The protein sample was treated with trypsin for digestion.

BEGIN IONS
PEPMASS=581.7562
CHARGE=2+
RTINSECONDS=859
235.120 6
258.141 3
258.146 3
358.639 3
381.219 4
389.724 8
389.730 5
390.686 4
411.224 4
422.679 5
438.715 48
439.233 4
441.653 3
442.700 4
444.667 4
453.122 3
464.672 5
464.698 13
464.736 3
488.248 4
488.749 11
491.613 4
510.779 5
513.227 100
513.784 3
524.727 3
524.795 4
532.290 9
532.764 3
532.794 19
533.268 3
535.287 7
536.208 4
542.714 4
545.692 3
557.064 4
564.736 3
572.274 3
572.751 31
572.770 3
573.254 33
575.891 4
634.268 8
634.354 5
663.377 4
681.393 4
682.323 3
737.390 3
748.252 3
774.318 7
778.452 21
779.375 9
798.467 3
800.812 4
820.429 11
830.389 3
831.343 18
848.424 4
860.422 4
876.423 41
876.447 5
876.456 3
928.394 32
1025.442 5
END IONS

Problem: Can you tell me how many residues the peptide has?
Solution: A total of 9 residues.

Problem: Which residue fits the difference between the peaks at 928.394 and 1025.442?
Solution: The separation is 97.048, consistent with proline (P) at residue mass 97.053.

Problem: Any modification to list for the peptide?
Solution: Yep: phosphorylation on Y8.

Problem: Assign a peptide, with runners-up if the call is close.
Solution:
1. HPPGNEIY[Phospho]R (0.98)

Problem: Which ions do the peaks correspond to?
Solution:
* 235.120 = b2
* 464.698 = y7++
* 513.227 = y8++
* 532.764 = p-H3PO4++
* 533.268 = p-H3PO4++ isotope
* 572.751 = p-H2O++
* 573.254 = p-H2O++ isotope
* 774.318 = y5
* 831.343 = y6
* 928.394 = y7
* 1025.442 = y8

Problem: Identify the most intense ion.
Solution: Ion y8++ is the peak at m/z 513.227: the last 8 residues (PPGNEIYR), charge 2+.

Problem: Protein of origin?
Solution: Histone acetyltransferase KAT5 (KAT5, Q92993), residues 287 to 295.